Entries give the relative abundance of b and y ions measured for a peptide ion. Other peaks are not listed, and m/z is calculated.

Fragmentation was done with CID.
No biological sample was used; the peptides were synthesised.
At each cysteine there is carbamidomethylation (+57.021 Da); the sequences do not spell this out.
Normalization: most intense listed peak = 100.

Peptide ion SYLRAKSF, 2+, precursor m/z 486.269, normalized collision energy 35
166.086 18 y1
251.103 14 b2
253.118 34 y2
360.214 5 b6²⁺
361.221 11 y6²⁺
364.187 2 b3
381.213 4 y3
403.730 77 b7²⁺
442.753 8 y7²⁺
452.250 6 y4
520.288 11 b4
591.325 8 b5
608.352 16 y5
719.420 100 b6
721.436 45 y6
806.452 10 b7

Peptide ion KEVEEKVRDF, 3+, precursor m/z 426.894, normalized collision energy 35
166.086 2 y1
258.145 2 b2
268.645 2 y4²⁺
332.692 5 y5²⁺
372.200 20 b6²⁺
397.214 30 y6²⁺
421.735 100 b7²⁺
437.214 3 y3
486.256 8 b4
499.785 1 b8²⁺
511.269 6 y8²⁺
536.283 9 y4
557.299 13 b9²⁺
575.791 30 y9²⁺
615.298 1 b5

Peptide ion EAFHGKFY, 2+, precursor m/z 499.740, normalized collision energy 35
182.081 13 y1
201.087 10 b2
257.637 2 y4²⁺
271.622 7 b5²⁺
326.166 18 y5²⁺
329.150 27 y2
348.155 2 b3
399.700 100 y6²⁺
409.203 28 b7²⁺
435.219 8 y7²⁺
457.245 17 y3
485.214 33 b4
514.266 30 y4
542.236 3 b5
651.325 23 y5
670.331 15 b6
798.393 8 y6
817.399 10 b7

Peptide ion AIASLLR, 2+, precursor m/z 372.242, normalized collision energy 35
185.128 30 b2
256.166 7 b3
288.203 4 y2
336.724 2 y6²⁺
343.198 2 b4
401.287 3 y3
456.282 2 b5
488.319 14 y4
559.356 100 y5